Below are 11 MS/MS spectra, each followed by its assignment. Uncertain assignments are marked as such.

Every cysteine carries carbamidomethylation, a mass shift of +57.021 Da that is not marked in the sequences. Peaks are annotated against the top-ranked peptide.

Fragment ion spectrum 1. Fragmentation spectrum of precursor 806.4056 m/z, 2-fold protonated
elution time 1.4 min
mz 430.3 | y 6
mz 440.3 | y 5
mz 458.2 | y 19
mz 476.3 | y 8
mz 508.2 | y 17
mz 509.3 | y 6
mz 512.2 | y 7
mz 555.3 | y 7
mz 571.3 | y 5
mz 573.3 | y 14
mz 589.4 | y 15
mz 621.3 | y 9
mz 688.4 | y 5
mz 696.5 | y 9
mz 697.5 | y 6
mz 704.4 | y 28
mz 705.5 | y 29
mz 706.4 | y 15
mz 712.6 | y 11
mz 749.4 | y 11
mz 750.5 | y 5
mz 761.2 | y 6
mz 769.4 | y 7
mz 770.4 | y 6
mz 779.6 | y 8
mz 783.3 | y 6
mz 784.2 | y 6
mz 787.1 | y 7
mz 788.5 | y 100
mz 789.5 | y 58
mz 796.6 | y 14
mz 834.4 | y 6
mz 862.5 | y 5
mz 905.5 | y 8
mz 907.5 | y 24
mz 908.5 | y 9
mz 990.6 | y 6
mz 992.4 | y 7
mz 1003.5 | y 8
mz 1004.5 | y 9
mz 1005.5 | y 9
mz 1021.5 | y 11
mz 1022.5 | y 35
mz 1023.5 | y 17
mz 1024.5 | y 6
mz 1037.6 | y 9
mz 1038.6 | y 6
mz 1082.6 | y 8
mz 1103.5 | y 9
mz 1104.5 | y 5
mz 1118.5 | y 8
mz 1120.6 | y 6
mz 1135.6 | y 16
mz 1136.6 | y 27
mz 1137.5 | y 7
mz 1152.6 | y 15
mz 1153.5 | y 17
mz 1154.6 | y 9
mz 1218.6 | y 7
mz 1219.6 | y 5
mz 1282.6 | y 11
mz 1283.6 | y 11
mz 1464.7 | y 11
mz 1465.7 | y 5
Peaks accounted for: y4 (508.2), y5 (621.3), y6 (749.4), y8 (907.5), y9 (1022.5), y10 (1135.6), y11 (1282.6), b4 (476.3), b5 (589.4), b6 (704.4), b7 (761.2), b8 (862.5), b9 (990.6), b10 (1103.5), b11 (1218.6), b13 (1464.7), y9-H2O (1004.5), y10-NH3 (1118.5), b4-H2O (458.2), b5-H2O (571.3), a8 (834.4), y4 isotope (509.3), y6 isotope (750.5), y8 isotope (908.5), y9 isotope (1023.5), b10 isotope (1104.5), b11 isotope (1219.6), b13 isotope (1465.7)
Proposed sequence: SLQFLDGTQLDFVK as its M+1 isotope 0.70; or SLQFLDGTQ(deam)LDFVK 0.15
Deamidation and a 13C precursor both add about 1 Da.
Observed mass: 1610.797 Da (M+1 peak)

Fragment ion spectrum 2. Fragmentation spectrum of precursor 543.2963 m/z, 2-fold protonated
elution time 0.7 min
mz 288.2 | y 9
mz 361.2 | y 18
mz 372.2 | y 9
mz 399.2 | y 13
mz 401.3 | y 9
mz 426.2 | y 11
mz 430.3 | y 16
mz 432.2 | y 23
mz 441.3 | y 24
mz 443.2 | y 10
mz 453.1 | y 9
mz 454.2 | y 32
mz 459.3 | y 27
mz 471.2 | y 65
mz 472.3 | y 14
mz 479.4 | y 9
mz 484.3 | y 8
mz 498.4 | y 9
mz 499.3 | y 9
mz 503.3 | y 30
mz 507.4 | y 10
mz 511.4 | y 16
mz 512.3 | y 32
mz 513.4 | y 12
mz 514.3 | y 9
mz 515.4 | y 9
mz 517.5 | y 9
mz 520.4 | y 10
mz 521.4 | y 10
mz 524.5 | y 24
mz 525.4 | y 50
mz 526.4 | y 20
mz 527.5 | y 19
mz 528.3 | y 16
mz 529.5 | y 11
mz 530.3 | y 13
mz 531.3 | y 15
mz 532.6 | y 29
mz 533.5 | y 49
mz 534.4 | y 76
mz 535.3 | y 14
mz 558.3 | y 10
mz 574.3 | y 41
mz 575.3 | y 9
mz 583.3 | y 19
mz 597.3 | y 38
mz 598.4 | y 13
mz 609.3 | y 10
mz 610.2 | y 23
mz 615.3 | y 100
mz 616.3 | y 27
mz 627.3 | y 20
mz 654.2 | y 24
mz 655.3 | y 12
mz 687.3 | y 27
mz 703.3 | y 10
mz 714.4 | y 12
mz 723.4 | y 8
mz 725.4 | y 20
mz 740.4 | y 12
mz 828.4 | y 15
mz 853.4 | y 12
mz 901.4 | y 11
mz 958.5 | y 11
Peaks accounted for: y3 (361.2), y4 (432.2), y5 (503.3), y6 (574.3), y7 (687.3), y9 (901.4), b4 (399.2), b5 (512.3), b6 (583.3), b8 (725.4), parent-H2O++ (534.4), b5 isotope (513.4), y6 isotope (575.3)
Proposed sequence: LADVLAAAN(deam)AR 0.90
Mods: deamidation on N9; Chemical formula: C46H80N14O16; Precursor error: -8.9 ppm; Observed mass: 1084.578 Da; Residues whose order the peaks leave open: L1-A2, D3-V4, N9-R11

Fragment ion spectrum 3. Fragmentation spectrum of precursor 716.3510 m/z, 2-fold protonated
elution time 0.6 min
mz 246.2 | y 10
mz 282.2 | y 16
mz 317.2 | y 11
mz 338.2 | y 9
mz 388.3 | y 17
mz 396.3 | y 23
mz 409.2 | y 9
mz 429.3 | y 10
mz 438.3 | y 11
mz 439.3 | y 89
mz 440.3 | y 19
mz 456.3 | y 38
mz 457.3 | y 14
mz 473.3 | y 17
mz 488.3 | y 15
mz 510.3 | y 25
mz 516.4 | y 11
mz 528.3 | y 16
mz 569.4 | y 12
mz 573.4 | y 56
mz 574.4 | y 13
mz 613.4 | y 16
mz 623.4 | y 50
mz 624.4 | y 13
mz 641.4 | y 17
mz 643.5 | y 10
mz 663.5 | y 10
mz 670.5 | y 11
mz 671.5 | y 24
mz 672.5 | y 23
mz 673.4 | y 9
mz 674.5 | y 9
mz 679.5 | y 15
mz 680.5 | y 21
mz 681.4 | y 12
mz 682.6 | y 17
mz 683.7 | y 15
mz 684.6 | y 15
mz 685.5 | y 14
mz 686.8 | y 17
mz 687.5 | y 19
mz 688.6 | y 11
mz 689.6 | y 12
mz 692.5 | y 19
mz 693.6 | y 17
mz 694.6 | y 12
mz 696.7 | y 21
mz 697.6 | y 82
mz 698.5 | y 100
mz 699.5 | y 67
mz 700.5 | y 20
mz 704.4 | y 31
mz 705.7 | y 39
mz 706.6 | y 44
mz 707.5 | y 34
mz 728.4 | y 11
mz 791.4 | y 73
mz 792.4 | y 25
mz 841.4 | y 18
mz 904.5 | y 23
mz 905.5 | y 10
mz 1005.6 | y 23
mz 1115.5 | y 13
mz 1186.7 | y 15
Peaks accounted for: y2 (246.2), y3 (317.2), y4 (388.3), y5 (516.4), y6 (573.4), y7 (704.4), y8 (791.4), y8++ (396.3), y9 (904.5), y10 (1005.6), b7 (528.3), b8 (641.4), b9 (728.4), b13 (1115.5), b14 (1186.7), b5-H2O (338.2), b6-H2O (409.2), b7-H2O (510.3), b8-H2O (623.4), b10-H2O (841.4), a8 (613.4), y6 isotope (574.4), b8-H2O isotope (624.4), y8 isotope (792.4), y9 isotope (905.5)
Proposed sequence: (+26)-AGGGSATLSMGQAAAR 0.75
Observed mass: 1430.687 Da

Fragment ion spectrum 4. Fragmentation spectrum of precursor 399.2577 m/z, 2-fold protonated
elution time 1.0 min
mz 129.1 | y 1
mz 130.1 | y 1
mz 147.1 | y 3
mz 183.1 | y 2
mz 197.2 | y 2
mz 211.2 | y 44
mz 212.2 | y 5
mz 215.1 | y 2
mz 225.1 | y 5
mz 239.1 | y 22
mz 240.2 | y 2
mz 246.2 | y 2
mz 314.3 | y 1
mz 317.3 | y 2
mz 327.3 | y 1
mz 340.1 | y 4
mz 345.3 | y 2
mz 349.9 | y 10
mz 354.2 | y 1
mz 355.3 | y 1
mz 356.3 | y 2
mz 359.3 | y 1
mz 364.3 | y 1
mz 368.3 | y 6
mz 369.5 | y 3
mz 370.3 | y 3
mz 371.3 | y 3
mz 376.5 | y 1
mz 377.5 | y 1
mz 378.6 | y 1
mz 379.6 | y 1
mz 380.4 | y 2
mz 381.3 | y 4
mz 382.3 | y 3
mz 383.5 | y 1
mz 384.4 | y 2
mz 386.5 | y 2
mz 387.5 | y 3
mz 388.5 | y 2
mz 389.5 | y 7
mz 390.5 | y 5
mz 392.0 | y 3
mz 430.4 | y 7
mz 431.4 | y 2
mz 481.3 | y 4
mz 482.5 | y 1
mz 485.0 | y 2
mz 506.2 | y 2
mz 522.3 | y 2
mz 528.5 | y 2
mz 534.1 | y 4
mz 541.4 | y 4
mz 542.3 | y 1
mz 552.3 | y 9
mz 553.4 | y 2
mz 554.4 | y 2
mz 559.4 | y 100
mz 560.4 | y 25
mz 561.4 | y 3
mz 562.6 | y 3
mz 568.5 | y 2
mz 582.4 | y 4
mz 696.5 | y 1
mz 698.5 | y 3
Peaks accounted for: y1 (147.1), y2 (246.2), y3 (317.3), y4 (430.4), y5 (559.4), b2 (239.1), b3 (368.3), b4 (481.3), b5 (552.3), y5-H2O (541.4), a2 (211.2), y4 isotope (431.4), b5 isotope (553.4), y5 isotope (560.4)
Proposed sequence: (+26)-VIEIAVK 0.40
Observed mass: 796.501 Da

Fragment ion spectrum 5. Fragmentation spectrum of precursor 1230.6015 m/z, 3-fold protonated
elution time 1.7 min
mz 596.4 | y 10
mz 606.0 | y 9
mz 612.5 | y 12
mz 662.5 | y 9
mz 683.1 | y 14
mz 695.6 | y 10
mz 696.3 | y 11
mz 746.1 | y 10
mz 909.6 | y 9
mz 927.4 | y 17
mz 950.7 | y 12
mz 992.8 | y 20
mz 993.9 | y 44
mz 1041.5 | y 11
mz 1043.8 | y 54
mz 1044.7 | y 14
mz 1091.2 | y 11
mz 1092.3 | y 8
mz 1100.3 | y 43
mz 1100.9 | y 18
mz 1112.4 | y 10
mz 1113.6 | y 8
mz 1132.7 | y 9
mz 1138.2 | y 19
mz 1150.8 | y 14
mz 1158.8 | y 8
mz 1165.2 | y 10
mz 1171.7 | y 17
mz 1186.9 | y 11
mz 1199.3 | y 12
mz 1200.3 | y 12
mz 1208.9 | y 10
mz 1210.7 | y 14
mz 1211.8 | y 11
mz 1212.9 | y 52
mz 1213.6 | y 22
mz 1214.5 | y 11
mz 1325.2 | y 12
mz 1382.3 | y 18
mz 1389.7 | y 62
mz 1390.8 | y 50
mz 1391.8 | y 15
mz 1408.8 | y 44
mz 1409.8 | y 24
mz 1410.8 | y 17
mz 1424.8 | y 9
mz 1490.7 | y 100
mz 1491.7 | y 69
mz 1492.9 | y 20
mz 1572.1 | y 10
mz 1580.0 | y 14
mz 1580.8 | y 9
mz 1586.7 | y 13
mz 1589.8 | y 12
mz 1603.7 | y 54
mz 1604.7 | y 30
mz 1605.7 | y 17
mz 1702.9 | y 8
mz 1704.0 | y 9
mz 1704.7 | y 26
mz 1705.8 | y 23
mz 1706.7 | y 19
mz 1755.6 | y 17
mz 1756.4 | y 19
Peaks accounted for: y5 (662.5), y12 (1389.7), y12++ (695.6), y13 (1490.7), y14 (1589.8), y15 (1702.9), y19++ (1043.8), y20++ (1100.3), b9 (927.4), b20++ (993.9), y12 isotope (1390.8), y13 isotope (1491.7), y15 isotope (1704.0)
Proposed sequence: AM(ox)PNTPSLVN(deam)AGMTSITPNALVTPEDTADVLNIFR as its M+2 isotope 0.45; or AM(ox)PNTPSLVNAGMTSITPN(deam)ALVTPEDTADVLNIFR as its M+2 isotope 0.20; or AM(ox)PNTPSLVNAGMTSITPNALVTPEDTADVLNIFR as its M+3 isotope 0.05; or AM(ox)PN(deam)TPSLVNAGMTSITPNALVTPEDTADVLNIFR as its M+2 isotope 0.05
Deamidation and a 13C precursor both add about 1 Da.
Observed mass: 3688.783 Da (M+2 peak)

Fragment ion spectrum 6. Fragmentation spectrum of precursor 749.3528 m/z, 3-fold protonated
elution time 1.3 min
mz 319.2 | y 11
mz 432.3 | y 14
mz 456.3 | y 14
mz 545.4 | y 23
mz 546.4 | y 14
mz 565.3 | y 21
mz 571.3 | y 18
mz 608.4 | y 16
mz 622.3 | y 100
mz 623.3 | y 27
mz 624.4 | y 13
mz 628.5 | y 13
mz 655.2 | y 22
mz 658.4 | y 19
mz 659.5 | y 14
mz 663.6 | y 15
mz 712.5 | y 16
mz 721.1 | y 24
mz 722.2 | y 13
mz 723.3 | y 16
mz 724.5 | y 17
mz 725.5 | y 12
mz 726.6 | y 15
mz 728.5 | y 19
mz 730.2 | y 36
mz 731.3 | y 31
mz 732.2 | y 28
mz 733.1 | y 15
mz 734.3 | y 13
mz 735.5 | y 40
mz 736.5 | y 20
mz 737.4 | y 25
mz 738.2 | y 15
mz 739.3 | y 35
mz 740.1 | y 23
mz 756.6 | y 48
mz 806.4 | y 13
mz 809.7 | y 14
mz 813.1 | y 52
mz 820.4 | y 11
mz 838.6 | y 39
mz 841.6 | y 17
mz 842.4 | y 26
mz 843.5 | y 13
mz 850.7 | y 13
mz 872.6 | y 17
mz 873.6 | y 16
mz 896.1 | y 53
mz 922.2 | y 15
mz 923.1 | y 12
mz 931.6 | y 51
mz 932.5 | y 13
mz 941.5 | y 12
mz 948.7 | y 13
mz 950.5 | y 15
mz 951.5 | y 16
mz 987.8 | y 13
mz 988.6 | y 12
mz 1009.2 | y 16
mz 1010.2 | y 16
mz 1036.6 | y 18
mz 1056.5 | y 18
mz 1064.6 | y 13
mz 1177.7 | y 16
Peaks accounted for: y4 (565.3), y5 (622.3), y6 (735.5), y7 (806.4), y16++ (838.6), y17++ (896.1), y18++ (931.6), b5 (456.3), b7 (628.5), b15++ (721.1), b16++ (756.6), b17++ (813.1), b18++ (841.6), b21++ (1036.6), b6 or b12++ (571.3), y5 isotope (623.3), y6 isotope (736.5)
Proposed sequence: GDVLADGPSTDLGELALGQ(deam)NM(ox)R 0.45; or GDVLADGPSTDLGELALGQN(deam)M(ox)R 0.40
Positional isomers that this scan does not fully resolve.
Observed mass: 2245.037 Da

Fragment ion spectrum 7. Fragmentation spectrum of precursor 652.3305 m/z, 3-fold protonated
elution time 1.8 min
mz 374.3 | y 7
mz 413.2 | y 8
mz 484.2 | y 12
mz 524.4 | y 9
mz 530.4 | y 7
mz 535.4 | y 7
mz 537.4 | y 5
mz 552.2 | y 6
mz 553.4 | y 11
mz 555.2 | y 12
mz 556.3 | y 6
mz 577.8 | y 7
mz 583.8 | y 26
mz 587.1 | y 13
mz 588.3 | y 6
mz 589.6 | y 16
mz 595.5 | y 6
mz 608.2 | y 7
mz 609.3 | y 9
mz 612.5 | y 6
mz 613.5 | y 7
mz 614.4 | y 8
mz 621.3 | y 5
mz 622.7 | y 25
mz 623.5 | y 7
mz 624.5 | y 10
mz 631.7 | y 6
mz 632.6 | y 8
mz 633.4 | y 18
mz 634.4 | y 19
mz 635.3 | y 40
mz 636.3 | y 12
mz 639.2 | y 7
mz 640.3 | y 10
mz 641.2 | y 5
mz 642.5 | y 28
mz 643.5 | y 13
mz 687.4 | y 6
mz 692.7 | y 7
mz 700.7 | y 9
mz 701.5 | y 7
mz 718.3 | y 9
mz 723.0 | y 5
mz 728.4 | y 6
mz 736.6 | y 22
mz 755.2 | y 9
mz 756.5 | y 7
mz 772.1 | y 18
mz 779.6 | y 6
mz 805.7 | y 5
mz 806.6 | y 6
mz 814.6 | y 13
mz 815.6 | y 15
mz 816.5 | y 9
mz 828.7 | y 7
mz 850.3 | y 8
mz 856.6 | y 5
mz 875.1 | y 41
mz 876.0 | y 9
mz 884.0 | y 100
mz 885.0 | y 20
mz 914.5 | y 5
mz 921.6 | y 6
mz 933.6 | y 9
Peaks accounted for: y4 (413.2), y5 (484.2), y6 (555.2), y12++ (614.4), b6 (728.4), b10++ (587.1), b12++ (700.7), b13++ (736.6), b14++ (772.1), b15++ (815.6), b16++ (884.0), b17++ (933.6), b11-H2O++ (635.3), b7 or b16-H2O++ (875.1), y6 isotope (556.3)
Proposed sequence: (ac)-LLNSEEM(ox)ALLDIAASHVA 0.35
Observed mass: 1953.970 Da

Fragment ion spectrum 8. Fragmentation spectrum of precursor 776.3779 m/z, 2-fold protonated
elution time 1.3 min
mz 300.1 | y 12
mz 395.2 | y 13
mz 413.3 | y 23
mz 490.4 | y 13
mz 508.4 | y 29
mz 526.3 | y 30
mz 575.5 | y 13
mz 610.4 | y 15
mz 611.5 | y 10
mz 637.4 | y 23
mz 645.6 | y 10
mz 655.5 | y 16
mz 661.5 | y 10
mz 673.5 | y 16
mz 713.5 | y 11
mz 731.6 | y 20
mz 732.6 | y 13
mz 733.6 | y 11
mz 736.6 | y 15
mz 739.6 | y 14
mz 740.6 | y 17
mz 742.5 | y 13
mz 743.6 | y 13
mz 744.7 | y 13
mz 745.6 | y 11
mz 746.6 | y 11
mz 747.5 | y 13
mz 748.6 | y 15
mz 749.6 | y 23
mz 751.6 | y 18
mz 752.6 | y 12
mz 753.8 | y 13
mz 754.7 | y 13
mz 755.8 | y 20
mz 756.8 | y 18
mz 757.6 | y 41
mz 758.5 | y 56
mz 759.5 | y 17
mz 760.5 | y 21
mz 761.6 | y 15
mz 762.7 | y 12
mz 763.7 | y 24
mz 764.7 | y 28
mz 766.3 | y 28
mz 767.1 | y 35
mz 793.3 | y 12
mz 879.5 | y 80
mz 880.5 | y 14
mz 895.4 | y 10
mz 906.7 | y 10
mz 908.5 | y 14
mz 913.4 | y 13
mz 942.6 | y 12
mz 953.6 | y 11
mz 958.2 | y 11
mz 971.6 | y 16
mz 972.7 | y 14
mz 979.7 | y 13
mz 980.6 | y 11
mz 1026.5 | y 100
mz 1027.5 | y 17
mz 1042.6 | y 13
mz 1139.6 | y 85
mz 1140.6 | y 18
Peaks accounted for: y7 (879.5), y8 (1026.5), y9 (1139.6), b2 (300.1), b3 (413.3), b4 (526.3), b5 (673.5), b3-H2O (395.2), b4-H2O (508.4), b5-H2O (655.5), parent-H2O++ (767.1), y7 isotope (880.5), y8 isotope (1027.5), y9 isotope (1140.6)
Proposed sequence: (ac)-EQIIFPEIDYDK 0.30
Observed mass: 1550.741 Da

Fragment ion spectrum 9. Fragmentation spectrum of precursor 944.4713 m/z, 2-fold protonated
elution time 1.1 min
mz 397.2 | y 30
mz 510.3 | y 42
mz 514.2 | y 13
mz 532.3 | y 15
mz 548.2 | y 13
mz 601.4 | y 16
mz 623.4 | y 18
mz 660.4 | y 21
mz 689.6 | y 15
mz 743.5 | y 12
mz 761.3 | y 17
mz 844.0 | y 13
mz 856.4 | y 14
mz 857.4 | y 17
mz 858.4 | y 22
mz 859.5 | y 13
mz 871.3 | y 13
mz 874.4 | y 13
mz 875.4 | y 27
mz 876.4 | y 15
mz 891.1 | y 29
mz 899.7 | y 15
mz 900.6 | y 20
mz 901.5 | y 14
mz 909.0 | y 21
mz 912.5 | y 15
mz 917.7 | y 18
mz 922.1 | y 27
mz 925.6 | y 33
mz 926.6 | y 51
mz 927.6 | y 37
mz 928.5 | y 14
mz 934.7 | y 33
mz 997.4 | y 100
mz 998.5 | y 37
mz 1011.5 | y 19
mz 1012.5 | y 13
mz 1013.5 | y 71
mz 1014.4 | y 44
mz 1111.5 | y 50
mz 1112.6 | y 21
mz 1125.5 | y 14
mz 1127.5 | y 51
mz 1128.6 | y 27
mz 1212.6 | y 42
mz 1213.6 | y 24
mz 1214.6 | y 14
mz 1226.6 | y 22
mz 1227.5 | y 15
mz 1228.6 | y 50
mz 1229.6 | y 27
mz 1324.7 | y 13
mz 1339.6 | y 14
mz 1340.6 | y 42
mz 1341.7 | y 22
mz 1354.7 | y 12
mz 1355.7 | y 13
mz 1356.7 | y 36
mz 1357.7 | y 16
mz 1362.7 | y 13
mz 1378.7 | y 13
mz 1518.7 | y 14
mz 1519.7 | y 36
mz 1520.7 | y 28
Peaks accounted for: y3 (397.2), y4 (510.3), y5 (623.4), y7 (900.6), y8 (1013.5), y9 (1127.5), y10 (1228.6), y11 (1356.7), y12 (1519.7), y15++ (909.0), b5 (532.3), b6 (660.4), b7 (761.3), b8 (875.4), b12 (1378.7), y11-NH3 (1339.6), b5-H2O (514.2), b8-H2O (857.4), b8-NH3 (858.4), b8-NH3 isotope (859.5), b8 isotope (876.4), y7 isotope (901.5), y8 isotope (1014.4), y9 isotope (1128.6), y10 isotope (1229.6), y11 isotope (1357.7), y12 isotope (1520.7)
Proposed sequence: APSLYQTNP(ox)NYILYSK 0.60; or APSLYQTNP(ox)NYLLYSK 0.15
Leucine and isoleucine cannot be told apart here.
Observed mass: 1886.928 Da

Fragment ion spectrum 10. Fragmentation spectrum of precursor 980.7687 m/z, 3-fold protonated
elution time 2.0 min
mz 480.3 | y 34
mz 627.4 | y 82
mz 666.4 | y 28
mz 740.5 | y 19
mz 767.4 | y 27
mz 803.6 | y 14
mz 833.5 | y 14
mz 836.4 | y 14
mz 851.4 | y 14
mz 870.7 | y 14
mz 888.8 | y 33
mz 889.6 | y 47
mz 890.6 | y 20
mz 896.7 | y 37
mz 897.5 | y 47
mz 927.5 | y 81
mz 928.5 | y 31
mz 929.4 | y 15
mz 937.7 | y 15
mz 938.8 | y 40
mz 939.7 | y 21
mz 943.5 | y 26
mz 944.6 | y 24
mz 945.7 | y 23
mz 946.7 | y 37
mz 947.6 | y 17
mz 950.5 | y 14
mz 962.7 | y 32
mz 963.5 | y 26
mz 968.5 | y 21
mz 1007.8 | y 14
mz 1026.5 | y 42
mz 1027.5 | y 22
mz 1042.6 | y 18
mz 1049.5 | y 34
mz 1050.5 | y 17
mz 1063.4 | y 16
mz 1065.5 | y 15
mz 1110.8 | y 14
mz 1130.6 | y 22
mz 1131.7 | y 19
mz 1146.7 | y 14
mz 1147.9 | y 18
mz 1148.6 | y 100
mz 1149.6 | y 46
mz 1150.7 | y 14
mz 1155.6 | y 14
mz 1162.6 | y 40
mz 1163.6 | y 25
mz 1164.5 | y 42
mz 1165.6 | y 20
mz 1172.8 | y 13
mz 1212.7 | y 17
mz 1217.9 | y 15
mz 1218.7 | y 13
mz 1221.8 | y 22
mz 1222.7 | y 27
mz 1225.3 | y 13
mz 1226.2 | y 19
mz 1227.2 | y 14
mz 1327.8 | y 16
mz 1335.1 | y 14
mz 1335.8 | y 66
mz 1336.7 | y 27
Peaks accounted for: y4 (480.3), y6 (666.4), y7 (767.4), y8 (927.5), y9 (1026.5), y10 (1155.6), y11 (1212.7), y16++ (888.8), y17++ (938.8), y22++ (1225.3), y24++ (1335.1), b8 (851.4), b10 (1065.5), b11 (1164.5), b19++ (1007.8), b22-H2O++ (1172.8), y8 isotope (928.5), y9 isotope (1027.5), b11 isotope (1165.6)
Proposed sequence: GTLGYTE(me)DDVVSTDFNGEVCTSVFDAK 0.25; or GTLGYTED(me)DVVSTDFNGEVCTSVFDAK 0.05
Positional isomers that this scan does not fully resolve.
Observed mass: 2939.284 Da

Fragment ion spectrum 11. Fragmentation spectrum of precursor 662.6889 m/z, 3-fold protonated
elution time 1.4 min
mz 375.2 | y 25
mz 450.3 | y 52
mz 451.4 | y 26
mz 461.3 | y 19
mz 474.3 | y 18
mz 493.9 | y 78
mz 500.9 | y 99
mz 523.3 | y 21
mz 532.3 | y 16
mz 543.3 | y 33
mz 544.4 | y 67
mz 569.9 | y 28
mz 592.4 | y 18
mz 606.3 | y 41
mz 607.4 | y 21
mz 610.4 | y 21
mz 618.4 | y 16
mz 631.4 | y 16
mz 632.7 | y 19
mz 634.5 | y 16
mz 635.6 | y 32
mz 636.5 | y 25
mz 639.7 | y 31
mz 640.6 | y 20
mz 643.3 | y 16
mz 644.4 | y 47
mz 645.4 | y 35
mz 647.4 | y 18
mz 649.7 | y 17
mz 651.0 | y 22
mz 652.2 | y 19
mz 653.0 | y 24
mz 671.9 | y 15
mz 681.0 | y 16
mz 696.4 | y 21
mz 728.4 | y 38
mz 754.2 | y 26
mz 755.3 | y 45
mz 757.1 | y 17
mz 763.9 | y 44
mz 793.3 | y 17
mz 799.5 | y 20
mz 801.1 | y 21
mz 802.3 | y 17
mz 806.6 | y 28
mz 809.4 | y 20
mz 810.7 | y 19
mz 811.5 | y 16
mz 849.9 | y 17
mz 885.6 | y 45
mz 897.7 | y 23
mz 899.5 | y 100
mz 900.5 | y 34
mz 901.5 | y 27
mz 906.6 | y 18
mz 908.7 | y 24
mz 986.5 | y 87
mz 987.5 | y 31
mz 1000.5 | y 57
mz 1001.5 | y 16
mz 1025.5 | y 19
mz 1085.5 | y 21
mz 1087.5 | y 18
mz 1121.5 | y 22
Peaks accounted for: y3 (375.2), y4 (474.3), y8 (899.5), y8++ (450.3), y9 (986.5), y9++ (493.9), y10 (1085.5), y10++ (543.3), b5 (523.3), b6 (610.4), b9 (1000.5), b9++ (500.9), b10 (1087.5), b10++ (544.4), b14++ (757.1), b15++ (806.6), b16++ (849.9), b17++ (906.6), y8 isotope (900.5), y9 isotope (987.5), b9 isotope (1001.5)
Proposed sequence: (+26)-VVNIASYQVSPNDVVSIR 0.55
Observed mass: 1985.045 Da

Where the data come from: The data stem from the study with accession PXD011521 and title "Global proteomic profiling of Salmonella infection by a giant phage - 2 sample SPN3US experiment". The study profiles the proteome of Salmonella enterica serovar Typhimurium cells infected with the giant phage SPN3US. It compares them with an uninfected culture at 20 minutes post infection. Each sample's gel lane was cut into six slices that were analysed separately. Digested with trypsin. Run on LTQ Orbitrap Velos. Expect fragment mass errors of up to 0.5 m/z.